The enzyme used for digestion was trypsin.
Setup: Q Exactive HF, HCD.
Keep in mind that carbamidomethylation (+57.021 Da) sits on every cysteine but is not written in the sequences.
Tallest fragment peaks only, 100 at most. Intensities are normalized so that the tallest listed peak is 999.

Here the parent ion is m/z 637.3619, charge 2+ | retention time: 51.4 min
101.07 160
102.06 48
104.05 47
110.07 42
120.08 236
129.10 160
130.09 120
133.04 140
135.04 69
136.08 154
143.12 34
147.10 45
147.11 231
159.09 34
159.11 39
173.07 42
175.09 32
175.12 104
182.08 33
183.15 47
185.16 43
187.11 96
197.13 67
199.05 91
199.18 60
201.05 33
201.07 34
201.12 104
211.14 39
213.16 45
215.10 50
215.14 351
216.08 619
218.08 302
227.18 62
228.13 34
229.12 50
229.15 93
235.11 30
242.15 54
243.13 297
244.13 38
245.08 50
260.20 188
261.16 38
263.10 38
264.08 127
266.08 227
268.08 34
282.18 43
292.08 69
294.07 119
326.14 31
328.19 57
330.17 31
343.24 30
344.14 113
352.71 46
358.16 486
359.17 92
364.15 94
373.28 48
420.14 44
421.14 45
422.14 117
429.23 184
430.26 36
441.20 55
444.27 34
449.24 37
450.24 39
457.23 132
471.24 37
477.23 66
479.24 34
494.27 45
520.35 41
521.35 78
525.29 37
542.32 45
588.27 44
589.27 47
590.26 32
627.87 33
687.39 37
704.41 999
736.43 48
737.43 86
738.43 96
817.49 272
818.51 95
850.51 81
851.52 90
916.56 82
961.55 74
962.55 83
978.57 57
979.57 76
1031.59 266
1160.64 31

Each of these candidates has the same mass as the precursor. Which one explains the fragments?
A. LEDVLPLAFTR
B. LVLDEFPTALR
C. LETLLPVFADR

Chosen: A (LEDVLPLAFTR).

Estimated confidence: 99%
Identified fragments: {"102.06": "imm E", "120.08": "imm F", "175.12": "y_1", "215.14": "a_2", "243.13": "b_2", "282.18": "internal-PLA", "326.14": "internal-EDV-18", "328.19": "internal-DVL", "330.17": "a_3", "344.14": "internal-EDV", "352.71": "y_6(2+)", "358.16": "b_3", "429.23": "a_4", "457.23": "b_4", "494.27": "y_4", "687.39": "y_6-17", "704.41": "y_6", "817.49": "y_7", "916.56": "y_8", "1031.59": "y_9", "1160.64": "y_10"}